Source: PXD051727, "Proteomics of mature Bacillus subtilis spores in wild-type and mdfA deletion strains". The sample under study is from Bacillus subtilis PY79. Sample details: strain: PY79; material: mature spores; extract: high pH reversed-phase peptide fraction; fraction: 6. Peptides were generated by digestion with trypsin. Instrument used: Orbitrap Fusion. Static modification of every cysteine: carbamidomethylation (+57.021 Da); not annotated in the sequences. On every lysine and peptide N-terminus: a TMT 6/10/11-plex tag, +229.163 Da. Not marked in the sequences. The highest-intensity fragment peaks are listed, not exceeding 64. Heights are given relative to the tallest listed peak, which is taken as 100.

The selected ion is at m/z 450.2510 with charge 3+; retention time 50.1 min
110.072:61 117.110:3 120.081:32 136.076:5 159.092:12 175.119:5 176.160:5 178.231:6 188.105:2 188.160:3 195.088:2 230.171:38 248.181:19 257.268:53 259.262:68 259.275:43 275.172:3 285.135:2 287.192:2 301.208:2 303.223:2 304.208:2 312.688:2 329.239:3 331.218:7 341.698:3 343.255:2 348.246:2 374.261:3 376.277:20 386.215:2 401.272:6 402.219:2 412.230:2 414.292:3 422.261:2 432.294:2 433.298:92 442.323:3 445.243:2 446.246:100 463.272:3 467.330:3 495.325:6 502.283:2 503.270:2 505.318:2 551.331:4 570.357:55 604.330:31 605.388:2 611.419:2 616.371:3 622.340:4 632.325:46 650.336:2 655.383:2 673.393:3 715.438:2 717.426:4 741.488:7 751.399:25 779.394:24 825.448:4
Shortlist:
1) TDWFHGK | confident
Elemental formula: C58[13C]8H95N13[15N]2O15
Monoisotopic mass: 1347.7341 Da
Cleavages seen: 6 of 6
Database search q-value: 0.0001
Source protein: Uncharacterized protein YppC (yppC, P39791)
Position in protein: 274-280
Observed mass: 1347.731 Da
Annotated peaks:
b2	446.246
y2	433.298
imm. H	110.072
y3	570.357
b3	632.325
tag ion	230.171
imm. F	120.081
a3	604.330
a4	751.399
b4	779.394
y1	376.277
imm. W	159.092
b1	331.218
y4	717.426
int HG	195.088
int FH	285.135
a1	303.223